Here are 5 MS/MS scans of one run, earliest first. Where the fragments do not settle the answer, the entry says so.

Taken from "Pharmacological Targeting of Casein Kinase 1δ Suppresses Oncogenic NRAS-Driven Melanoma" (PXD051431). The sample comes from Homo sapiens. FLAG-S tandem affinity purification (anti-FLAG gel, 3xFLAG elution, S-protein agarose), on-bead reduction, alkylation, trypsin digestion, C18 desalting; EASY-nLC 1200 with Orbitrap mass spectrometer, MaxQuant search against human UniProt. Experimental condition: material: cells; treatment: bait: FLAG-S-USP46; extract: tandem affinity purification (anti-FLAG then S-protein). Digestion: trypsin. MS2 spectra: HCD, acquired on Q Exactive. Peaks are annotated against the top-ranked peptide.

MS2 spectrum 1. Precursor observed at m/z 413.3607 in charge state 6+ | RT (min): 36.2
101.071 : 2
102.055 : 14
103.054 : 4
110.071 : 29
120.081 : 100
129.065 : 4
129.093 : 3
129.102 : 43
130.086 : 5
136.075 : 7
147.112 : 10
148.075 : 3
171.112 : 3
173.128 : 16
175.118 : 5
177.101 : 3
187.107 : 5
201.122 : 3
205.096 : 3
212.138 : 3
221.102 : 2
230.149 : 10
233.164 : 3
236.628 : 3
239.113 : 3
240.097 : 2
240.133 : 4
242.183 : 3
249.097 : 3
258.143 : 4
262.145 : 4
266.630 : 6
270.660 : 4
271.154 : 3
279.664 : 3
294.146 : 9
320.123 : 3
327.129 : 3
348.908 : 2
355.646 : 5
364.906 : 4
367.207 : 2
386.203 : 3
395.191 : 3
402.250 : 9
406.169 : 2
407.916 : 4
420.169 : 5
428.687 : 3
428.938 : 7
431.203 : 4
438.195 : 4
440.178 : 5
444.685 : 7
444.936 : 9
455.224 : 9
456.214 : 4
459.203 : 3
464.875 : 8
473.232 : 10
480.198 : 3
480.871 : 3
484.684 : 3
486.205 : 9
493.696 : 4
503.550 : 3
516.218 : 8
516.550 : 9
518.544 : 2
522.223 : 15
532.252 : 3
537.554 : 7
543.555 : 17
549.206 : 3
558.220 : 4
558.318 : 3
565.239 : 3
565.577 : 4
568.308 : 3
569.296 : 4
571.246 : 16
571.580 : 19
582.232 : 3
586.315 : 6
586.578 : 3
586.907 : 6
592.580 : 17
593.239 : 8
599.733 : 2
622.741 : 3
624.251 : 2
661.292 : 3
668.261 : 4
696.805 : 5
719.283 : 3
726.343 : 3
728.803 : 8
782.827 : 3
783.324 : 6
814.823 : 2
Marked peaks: 101.071 immonium Q, 102.055 immonium E, 110.071 immonium H, 120.081 immonium F, 129.102 y1-H2O, 130.086 y1-NH3, 147.112 y1, 221.102 y5^3, 230.149 y2-CH4SO, 242.183 b2, 266.630 y4^2, 294.146 y2, 320.123 int(FGD), 367.207 y3-CH4SO, 386.203 int(KEQ), 431.203 y3, 473.232 int(KEQS), 486.205 y11^3, 532.252 y4, 543.555 y13^3, 558.318 a5, 568.308 b5-H2O, 569.296 b5-NH3, 582.232 y9^2, 586.315 b5, 592.580 y14^3, 661.292 y5, 696.805 y11-CH4SO^2, 728.803 y11^2, 782.827 y13-CH4SO^2, 783.324 y13-CH4SO^2 M+1, 814.823 y13^2
Candidate: LKEQSIFGDHRDEEEETHM(+15.99)K via the M+1 peak
ID confidence: 99%
Runners-up: none
Monoisotopic mass: 2473.1180 Da

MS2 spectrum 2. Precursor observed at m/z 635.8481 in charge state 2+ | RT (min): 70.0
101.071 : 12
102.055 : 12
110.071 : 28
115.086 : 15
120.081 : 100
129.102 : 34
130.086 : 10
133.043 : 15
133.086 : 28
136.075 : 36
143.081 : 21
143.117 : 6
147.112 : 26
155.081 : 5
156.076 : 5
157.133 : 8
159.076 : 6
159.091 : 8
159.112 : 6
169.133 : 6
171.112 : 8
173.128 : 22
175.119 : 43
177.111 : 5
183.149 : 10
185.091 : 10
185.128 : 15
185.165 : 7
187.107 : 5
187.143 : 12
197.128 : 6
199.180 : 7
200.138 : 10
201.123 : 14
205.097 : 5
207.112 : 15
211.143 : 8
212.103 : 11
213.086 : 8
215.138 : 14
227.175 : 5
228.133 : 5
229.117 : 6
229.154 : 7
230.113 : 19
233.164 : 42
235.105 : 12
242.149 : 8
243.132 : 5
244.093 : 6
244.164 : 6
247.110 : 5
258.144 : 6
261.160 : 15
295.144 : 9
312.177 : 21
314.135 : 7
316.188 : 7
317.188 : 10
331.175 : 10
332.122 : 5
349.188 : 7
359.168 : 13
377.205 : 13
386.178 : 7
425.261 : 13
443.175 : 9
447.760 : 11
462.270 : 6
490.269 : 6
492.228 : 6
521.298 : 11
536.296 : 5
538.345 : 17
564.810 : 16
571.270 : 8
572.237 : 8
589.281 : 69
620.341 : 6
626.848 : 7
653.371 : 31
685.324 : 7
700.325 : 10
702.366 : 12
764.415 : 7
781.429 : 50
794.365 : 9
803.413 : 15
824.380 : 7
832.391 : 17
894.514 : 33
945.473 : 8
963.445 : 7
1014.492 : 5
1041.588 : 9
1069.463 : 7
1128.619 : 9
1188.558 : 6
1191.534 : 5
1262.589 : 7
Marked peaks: 101.071 immonium Q, 110.071 immonium H, 115.086 a2, 120.081 immonium F, 143.081 b2, 175.119 y1, 212.103 b3-H2O, 230.113 b3, 312.177 y2, 359.168 b4-H2O, 425.261 y3, 447.760 y7^2, 462.270 a5, 490.269 b5, 521.298 y8^2, 538.345 y4, 564.810 y9^2, 626.848 p-H2O^2, 653.371 y5, 781.429 y6, 894.514 y7, 1041.588 y8, 1128.619 y9
Candidate: AASFLQDLIHR
ID confidence: 99%
Runners-up: none
Monoisotopic mass: 1269.6830 Da; Termini: one end was not made by the enzyme

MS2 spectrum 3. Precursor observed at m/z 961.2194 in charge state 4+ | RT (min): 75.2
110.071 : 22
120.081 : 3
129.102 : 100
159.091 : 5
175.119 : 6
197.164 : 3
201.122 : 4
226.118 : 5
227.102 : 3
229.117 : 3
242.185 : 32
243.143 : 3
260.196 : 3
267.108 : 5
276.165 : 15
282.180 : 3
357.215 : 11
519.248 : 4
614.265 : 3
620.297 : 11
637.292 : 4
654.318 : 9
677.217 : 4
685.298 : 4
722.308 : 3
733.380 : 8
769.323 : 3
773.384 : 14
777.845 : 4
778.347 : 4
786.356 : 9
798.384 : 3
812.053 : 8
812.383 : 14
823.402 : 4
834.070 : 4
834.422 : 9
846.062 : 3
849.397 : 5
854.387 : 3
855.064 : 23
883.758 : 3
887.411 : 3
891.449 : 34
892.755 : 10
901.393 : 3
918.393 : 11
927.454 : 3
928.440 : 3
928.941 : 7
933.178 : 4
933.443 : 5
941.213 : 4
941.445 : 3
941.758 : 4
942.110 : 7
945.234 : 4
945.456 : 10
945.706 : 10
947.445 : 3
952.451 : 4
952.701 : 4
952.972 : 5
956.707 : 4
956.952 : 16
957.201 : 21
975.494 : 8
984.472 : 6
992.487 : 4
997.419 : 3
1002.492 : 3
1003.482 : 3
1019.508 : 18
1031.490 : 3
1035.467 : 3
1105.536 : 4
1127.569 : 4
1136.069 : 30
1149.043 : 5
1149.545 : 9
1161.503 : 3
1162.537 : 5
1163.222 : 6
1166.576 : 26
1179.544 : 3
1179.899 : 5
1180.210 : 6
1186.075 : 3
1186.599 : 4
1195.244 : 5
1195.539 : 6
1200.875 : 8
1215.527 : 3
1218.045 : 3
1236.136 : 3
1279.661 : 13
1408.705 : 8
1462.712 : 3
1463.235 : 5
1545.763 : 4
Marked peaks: 110.071 immonium H, 120.081 immonium F, 159.091 immonium W, 175.119 y1, 227.102 int(EP), 242.185 b2, 243.143 int(NK), 267.108 int(HE), 276.165 y2, 357.215 b3, 519.248 y4, 620.297 y5, 654.318 int(PAENNK), 722.308 b13^2, 733.380 y6, 773.384 y13^2, 777.845 b14-NH3^2, 778.347 b14-NH3^2 M+1, 786.356 b14^2, 812.053 b21^3, 812.383 b21^3 M+1, 834.422 y7, 855.064 b22^3, 891.449 y8, 892.755 b23^3, 918.393 b8, 947.445 b17-NH3^2, 956.707 p-H2O^4, 956.952 p-NH3^4, 957.201 p-NH3^4 M+1, 975.494 y25^3, 984.472 b25^3, 1002.492 y9-NH3, 1003.482 b26^3, 1019.508 y9, 1105.536 y28^3, 1127.569 y19-NH3^2, 1136.069 y19^2, 1149.043 b20^2, 1149.545 y10-NH3, 1162.537 y30^3, 1166.576 y10, 1200.875 y31^3, 1215.527 b11, 1279.661 y11, 1408.705 y12, 1462.712 y25^2, 1545.763 y13
Candidate: LKN(+0.98)GNM(+15.99)NEPAENNKPELTWVHEIFQGTLTNETR
ID confidence: 90%
Runners-up: none
Monoisotopic mass: 3840.8377 Da

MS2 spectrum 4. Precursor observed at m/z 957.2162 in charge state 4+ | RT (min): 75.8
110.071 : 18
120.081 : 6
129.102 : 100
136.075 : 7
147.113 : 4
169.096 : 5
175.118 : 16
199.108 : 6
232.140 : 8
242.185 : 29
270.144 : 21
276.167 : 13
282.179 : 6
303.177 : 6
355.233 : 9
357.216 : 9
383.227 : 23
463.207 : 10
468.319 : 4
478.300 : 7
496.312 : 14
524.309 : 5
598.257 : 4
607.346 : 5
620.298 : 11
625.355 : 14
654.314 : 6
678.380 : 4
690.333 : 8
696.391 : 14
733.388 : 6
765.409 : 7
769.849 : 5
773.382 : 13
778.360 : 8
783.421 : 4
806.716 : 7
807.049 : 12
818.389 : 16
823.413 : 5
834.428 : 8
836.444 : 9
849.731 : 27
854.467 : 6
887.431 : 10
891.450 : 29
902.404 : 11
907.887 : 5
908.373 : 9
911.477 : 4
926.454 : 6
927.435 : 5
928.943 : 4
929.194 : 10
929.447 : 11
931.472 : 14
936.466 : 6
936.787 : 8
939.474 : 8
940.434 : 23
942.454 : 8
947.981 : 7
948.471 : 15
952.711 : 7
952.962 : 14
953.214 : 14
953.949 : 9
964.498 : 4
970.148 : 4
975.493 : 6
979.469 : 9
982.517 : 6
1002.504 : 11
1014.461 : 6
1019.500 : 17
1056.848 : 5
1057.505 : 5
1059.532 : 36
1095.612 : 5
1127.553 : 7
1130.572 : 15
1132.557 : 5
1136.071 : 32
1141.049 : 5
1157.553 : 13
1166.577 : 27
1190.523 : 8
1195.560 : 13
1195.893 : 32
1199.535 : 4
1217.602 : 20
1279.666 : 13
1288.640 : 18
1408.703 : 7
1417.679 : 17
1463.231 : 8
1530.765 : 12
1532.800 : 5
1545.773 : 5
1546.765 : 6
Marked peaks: 110.071 immonium H, 120.081 immonium F, 175.118 y1, 199.108 b4-NH3^2, 242.185 b2, 276.167 y2, 357.216 b3, 620.298 y5, 733.388 y6, 769.849 b14-NH3^2, 773.382 y13^2, 778.360 b14^2, 806.716 b21^3, 807.049 b21^3 M+1, 834.428 y7, 849.731 b22^3, 887.431 b23^3, 891.450 y8, 902.404 b8, 928.943 y32^4, 929.194 y32^4 M+1, 929.447 y32^4 M+2, 936.466 b24^3, 952.711 p-H2O^4, 952.962 p-NH3^4, 953.214 p-NH3^4 M+1, 975.493 y25^3, 1019.500 y9, 1127.553 y19-NH3^2, 1136.071 y19^2, 1141.049 b20^2, 1166.577 y10, 1195.560 y31^3, 1195.893 y31^3 M+1, 1199.535 b11, 1279.666 y11, 1408.703 y12, 1545.773 y13, 1546.765 y13 M+1
Candidate: LKN(+0.98)GNMNEPAENNKPELTWVHEIFQGTLTNETR
ID confidence: 85%
Runners-up: LKNGNMN(+0.98)EPAENNKPELTWVHEIFQGTLTNETR, probability 5%; LKNGN(+0.98)MNEPAENNKPELTWVHEIFQGTLTNETR, probability 5%
Localization is not certain.
Monoisotopic mass: 3824.8428 Da

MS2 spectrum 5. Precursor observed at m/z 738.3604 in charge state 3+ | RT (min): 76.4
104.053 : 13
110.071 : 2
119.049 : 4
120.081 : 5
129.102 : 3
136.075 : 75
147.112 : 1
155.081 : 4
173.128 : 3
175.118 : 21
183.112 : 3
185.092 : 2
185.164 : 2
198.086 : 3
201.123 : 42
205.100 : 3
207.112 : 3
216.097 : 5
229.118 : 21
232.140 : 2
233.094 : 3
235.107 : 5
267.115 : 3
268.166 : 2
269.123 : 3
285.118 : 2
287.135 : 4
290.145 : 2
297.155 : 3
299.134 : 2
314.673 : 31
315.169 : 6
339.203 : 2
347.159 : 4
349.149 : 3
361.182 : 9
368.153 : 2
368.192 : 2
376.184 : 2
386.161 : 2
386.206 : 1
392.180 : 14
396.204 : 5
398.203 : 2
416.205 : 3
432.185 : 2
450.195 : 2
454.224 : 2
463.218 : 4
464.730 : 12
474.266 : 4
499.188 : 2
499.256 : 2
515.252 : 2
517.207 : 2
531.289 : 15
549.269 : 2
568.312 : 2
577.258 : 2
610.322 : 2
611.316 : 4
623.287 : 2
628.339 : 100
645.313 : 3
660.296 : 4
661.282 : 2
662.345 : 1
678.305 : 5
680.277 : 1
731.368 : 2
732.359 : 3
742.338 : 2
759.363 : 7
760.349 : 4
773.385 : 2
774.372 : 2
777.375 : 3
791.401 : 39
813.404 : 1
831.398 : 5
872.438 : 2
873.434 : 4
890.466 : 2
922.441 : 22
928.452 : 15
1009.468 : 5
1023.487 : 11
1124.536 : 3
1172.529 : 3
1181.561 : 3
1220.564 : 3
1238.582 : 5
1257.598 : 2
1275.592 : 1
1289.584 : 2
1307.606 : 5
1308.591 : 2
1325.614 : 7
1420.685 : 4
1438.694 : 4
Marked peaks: 104.053 immonium M, 136.075 immonium Y, 175.118 y1, 232.140 y2, 361.182 y3, 392.180 int(LDY), 416.205 y7^2, 464.730 y8^2, 474.266 y4, 623.287 b5, 732.359 p-H2O^3, 831.398 y7, 928.452 y8, 1009.468 b9, 1172.529 b10
Candidate: RTTLC(+47.98)GTLDYLPPEMIEGR
ID confidence: 70%
Runners-up: another sequence or form, probability 30%